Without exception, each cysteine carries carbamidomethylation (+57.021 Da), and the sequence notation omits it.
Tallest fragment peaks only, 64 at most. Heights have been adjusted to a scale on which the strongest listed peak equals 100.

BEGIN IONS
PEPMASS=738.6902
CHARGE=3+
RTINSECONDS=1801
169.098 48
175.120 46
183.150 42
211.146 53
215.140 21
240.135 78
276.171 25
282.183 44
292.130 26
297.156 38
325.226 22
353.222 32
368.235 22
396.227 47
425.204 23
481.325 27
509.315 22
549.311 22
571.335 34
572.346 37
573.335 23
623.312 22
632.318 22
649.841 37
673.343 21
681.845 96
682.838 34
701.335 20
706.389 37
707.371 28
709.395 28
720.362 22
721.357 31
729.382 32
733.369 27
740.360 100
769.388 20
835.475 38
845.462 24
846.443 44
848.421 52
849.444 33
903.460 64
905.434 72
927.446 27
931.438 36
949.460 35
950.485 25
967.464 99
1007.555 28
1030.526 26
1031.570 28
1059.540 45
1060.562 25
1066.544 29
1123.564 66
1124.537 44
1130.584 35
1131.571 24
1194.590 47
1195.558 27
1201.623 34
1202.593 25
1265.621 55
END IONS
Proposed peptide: LYHSEAFTVNFGDTEEAKK(fo), doubtful, 25% or LYHSEAFTVNFGDTEEAK(fo)K, doubtful, 15% or something else, tentative, 60%
Observed mass: 2213.049 Da
Fragment ions (best match):
- y5, 632.318
- a6, 673.343
- b6, 701.335
- y6, 733.369
- b7, 848.421
- y8, 905.434
- b8-H2O, 931.438
- b8, 949.460
- b9-H2O, 1030.526
- y11, 1265.621

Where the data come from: Species of origin: Homo sapiens. Proteolysis was carried out with trypsin. Measured on Q Exactive HF (HCD).